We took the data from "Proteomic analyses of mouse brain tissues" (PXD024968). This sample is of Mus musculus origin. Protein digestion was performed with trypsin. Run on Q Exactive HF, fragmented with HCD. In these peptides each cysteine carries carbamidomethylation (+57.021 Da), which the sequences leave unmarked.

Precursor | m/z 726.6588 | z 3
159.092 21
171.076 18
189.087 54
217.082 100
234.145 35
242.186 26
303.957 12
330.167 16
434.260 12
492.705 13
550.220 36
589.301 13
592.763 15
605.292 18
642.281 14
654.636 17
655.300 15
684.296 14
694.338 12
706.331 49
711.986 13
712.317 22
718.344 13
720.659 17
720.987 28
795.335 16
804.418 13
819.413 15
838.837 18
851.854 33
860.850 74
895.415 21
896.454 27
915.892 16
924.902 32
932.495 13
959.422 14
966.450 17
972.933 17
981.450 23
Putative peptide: no reliable match
Neutral mass: 2176.955 Da